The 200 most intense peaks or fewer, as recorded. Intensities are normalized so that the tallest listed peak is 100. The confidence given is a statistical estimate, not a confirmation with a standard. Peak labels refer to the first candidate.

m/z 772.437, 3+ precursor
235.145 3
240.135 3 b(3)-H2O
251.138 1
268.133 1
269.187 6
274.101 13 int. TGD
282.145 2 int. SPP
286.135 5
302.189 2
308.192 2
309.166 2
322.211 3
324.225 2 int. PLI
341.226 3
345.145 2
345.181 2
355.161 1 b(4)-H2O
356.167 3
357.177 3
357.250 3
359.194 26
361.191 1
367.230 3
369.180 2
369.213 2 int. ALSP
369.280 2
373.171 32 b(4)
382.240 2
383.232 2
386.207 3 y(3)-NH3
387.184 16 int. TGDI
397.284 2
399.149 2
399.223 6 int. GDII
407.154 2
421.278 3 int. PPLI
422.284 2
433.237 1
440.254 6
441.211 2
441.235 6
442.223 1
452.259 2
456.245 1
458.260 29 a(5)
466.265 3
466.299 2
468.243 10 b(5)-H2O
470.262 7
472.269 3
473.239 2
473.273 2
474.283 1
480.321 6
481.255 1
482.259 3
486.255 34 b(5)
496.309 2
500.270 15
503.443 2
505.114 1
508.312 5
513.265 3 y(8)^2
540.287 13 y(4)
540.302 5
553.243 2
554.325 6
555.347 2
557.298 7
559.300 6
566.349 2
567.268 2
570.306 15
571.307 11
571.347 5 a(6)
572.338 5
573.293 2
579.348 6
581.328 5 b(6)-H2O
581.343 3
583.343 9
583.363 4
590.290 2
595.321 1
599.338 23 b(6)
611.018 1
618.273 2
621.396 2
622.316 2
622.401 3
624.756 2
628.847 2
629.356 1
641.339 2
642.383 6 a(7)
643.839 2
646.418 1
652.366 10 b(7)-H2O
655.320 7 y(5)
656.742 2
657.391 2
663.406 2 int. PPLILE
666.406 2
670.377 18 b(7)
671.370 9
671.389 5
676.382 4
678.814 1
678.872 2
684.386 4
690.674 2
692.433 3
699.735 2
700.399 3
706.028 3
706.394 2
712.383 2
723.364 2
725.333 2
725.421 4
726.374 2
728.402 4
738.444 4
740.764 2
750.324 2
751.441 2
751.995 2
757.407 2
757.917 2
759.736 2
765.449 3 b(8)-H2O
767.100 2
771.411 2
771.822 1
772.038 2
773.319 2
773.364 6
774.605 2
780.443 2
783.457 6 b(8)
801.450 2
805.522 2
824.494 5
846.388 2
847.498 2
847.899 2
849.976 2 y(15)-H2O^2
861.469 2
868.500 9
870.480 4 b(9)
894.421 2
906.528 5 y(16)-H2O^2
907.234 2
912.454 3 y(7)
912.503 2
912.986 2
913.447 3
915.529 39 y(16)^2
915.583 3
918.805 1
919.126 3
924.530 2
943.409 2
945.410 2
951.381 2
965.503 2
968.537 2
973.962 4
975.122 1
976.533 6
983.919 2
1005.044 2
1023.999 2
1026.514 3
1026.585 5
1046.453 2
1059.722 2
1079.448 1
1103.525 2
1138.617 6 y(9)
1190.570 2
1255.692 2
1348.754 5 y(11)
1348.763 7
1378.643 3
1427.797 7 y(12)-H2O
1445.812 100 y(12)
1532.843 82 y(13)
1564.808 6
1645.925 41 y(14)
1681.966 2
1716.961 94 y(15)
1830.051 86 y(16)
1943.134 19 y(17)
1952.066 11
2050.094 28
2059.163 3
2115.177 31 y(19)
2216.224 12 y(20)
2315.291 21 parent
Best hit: VTGDIIALSPPLILEKDHIDR (prob. 0.99)
Modified residues: none
Molecular formula: C104H175N27O32
Order taken from the database: G3-D4, P11-L12, E15-K16, H18-R21

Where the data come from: The sample analysed here came from Caulobacter vibrioides NA1000. Sample details: strain: NA1000; material: whole cells. For digestion, trypsin was used. What were the spectra measured on? timsTOF Pro.